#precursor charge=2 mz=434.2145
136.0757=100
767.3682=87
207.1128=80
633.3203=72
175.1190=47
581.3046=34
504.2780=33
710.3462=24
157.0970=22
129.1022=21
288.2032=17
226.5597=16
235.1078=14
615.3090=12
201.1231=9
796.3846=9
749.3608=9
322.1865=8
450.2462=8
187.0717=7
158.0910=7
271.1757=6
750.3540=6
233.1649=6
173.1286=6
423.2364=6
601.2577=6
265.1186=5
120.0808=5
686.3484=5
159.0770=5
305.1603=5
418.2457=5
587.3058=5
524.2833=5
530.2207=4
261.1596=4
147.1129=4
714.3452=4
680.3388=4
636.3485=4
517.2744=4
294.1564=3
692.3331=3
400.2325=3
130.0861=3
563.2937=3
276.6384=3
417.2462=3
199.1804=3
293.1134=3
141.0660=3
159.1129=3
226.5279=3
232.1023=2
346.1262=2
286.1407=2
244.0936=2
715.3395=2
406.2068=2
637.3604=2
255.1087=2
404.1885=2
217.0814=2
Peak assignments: 136.0757 [immonium Y]; 207.1128 [a2+]; 633.3203 [y5+]; 175.1190 [y1+]; 504.2780 [y4+]; 288.2032 [y2+]; 235.1078 [b2+]; 615.3090 [y5-H2O+]; 796.3846 [y6+]; 158.0910 [y1-NH3+]; 271.1757 [y2-NH3+]; 265.1186 [int YE-CO]; 417.2462 [y3+]; 293.1134 [int YE]; 346.1262 [int ESE]; 217.0814 [int ES]
Proposed peptide: AYESELR
Posterior probability: 99%
Competing matches: none
PTMs: none | Elemental formula: C37H58N10O14 | Mass error: +1.2 ppm | Bonds covered: 6 of 6 | Protein: Oligoendopeptidase, pepF/M3 family (Ferpe_1906, H9UEL2) | Location: 205-211 | Organism: Fervidobacterium pennivorans | Observed mass: 866.414 Da | Order not fixed by the main ion series: none
Looks chimeric with: VGEGTTFR/2 at m/z 433.72, with 157.0970 [b2+]; 286.1407 [b3+]; 322.1865 [y2+]; 423.2364 [y3+]; 524.2833 [y4+]; 581.3046 [y5+]; 710.3462 [y6+]; 767.3682 [y7+]

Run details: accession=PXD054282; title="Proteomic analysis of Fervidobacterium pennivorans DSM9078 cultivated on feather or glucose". Derived from Fervidobacterium pennivorans DSM 9078. The sample: strain: DSM 9078; genome: CP003260. Protease used: trypsin. For these measurements the instrument was Orbitrap Exploris 480.